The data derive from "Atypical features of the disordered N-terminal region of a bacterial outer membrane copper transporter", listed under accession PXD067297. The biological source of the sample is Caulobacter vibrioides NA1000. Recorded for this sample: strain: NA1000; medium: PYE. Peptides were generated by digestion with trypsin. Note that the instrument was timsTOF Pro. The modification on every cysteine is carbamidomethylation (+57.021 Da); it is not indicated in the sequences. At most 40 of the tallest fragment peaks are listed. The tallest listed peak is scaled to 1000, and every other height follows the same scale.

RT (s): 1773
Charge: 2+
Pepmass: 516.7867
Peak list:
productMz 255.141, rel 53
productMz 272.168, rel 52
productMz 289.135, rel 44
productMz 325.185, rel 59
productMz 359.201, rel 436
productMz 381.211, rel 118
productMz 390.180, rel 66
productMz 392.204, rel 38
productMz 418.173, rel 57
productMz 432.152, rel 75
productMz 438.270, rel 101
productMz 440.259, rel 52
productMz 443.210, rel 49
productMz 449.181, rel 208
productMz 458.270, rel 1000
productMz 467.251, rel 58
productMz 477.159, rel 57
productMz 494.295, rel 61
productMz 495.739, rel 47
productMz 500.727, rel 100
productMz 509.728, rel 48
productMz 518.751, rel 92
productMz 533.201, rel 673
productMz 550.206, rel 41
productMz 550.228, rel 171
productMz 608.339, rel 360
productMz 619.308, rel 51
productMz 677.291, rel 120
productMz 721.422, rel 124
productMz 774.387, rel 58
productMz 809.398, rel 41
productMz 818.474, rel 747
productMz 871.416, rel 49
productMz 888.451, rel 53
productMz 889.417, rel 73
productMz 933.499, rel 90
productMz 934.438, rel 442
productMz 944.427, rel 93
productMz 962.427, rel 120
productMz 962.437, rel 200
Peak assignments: 381.21 -> y3; 494.30 -> y4; 608.34 -> y5; 721.42 -> y6; 818.47 -> y7; 933.50 -> y8; 467.25 -> y8++; 325.19 -> int PIN; 438.27 -> int PINI
Best hit: VDPINIYAK
Reliability: very strong, 99%
Not ruled out: none close
Molecular formula: C48H77N11O14; Error: -6.1 ppm; Cleavages seen: 6 of 8; Protein's organism: Caulobacter vibrioides; Measured neutral mass: 1031.559 Da; Order not fixed by the main ion series: Y7-K9